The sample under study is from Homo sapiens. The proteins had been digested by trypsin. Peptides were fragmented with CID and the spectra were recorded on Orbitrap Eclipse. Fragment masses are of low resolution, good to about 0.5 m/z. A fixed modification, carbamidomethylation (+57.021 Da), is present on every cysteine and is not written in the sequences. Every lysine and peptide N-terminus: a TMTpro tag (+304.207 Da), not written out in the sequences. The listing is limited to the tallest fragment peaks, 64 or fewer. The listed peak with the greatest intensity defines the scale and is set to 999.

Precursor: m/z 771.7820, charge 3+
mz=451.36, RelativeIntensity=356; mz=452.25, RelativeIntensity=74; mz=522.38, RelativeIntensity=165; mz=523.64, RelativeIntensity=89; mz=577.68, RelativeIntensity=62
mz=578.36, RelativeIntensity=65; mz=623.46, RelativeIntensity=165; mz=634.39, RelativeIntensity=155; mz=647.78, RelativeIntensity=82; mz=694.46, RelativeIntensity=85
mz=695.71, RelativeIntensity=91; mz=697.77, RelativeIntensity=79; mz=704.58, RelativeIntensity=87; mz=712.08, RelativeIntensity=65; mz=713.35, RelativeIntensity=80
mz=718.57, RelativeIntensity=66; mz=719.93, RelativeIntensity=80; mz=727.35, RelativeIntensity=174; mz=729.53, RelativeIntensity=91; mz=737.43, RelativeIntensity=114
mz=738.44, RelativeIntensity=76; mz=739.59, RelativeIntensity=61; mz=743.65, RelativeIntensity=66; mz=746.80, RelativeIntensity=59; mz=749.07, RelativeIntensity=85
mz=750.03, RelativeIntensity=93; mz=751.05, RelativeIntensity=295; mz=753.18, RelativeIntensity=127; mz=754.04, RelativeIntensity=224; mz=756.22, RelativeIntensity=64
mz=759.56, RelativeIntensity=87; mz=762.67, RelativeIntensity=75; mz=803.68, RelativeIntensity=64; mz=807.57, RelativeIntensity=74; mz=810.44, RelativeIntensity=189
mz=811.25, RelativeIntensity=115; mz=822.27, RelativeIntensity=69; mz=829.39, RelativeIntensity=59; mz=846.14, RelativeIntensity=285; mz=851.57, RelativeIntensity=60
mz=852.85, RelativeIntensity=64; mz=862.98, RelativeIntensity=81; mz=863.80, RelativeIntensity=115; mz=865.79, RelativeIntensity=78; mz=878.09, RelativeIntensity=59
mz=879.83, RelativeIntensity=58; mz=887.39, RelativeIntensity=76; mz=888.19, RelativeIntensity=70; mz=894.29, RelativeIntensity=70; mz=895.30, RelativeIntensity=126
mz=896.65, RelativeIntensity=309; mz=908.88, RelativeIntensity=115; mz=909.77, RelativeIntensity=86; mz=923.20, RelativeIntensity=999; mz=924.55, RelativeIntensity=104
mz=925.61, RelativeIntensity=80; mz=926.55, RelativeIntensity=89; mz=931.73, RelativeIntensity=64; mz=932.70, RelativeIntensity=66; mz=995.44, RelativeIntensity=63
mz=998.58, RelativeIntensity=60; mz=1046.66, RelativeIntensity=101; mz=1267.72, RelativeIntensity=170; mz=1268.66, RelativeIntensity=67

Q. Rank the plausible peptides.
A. M(ox)LWFQGAIPAAIATAK [99%]

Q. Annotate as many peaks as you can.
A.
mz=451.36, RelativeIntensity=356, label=y1; mz=452.25, RelativeIntensity=74, label=unknown; mz=522.38, RelativeIntensity=165, label=y2; mz=523.64, RelativeIntensity=89, label=unknown; mz=577.68, RelativeIntensity=62, label=unknown
mz=578.36, RelativeIntensity=65, label=unknown; mz=623.46, RelativeIntensity=165, label=y3; mz=634.39, RelativeIntensity=155, label=b8²⁺; mz=647.78, RelativeIntensity=82, label=unknown; mz=694.46, RelativeIntensity=85, label=y4
mz=695.71, RelativeIntensity=91, label=unknown; mz=697.77, RelativeIntensity=79, label=unknown; mz=704.58, RelativeIntensity=87, label=unknown; mz=712.08, RelativeIntensity=65, label=unknown; mz=713.35, RelativeIntensity=80, label=unknown
mz=718.57, RelativeIntensity=66, label=b10²⁺; mz=719.93, RelativeIntensity=80, label=unknown; mz=727.35, RelativeIntensity=174, label=unknown; mz=729.53, RelativeIntensity=91, label=unknown; mz=737.43, RelativeIntensity=114, label=unknown
mz=738.44, RelativeIntensity=76, label=unknown; mz=739.59, RelativeIntensity=61, label=unknown; mz=743.65, RelativeIntensity=66, label=unknown; mz=746.80, RelativeIntensity=59, label=unknown; mz=749.07, RelativeIntensity=85, label=unknown
mz=750.03, RelativeIntensity=93, label=unknown; mz=751.05, RelativeIntensity=295, label=unknown; mz=753.18, RelativeIntensity=127, label=unknown; mz=754.04, RelativeIntensity=224, label=b11²⁺; mz=756.22, RelativeIntensity=64, label=unknown
mz=759.56, RelativeIntensity=87, label=unknown; mz=762.67, RelativeIntensity=75, label=unknown; mz=803.68, RelativeIntensity=64, label=unknown; mz=807.57, RelativeIntensity=74, label=y5; mz=810.44, RelativeIntensity=189, label=b12²⁺
mz=811.25, RelativeIntensity=115, label=unknown; mz=822.27, RelativeIntensity=69, label=unknown; mz=829.39, RelativeIntensity=59, label=unknown; mz=846.14, RelativeIntensity=285, label=b13²⁺; mz=851.57, RelativeIntensity=60, label=unknown
mz=852.85, RelativeIntensity=64, label=unknown; mz=862.98, RelativeIntensity=81, label=unknown; mz=863.80, RelativeIntensity=115, label=unknown; mz=865.79, RelativeIntensity=78, label=unknown; mz=878.09, RelativeIntensity=59, label=unknown
mz=879.83, RelativeIntensity=58, label=unknown; mz=887.39, RelativeIntensity=76, label=unknown; mz=888.19, RelativeIntensity=70, label=unknown; mz=894.29, RelativeIntensity=70, label=unknown; mz=895.30, RelativeIntensity=126, label=unknown
mz=896.65, RelativeIntensity=309, label=b14²⁺; mz=908.88, RelativeIntensity=115, label=unknown; mz=909.77, RelativeIntensity=86, label=unknown; mz=923.20, RelativeIntensity=999, label=b15-H2O²⁺; mz=924.55, RelativeIntensity=104, label=unknown
mz=925.61, RelativeIntensity=80, label=unknown; mz=926.55, RelativeIntensity=89, label=unknown; mz=931.73, RelativeIntensity=64, label=unknown; mz=932.70, RelativeIntensity=66, label=unknown; mz=995.44, RelativeIntensity=63, label=unknown
mz=998.58, RelativeIntensity=60, label=a5; mz=1046.66, RelativeIntensity=101, label=y8; mz=1267.72, RelativeIntensity=170, label=b8; mz=1268.66, RelativeIntensity=67, label=b8 isotope

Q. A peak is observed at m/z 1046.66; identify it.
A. The ion at m/z 1046.66 is y8, corresponding to the last 8 residues (PAAIATAK), charge 1+.

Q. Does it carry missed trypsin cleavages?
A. None present.

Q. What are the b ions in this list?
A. b8, b10, b11, b12, b13 and b14.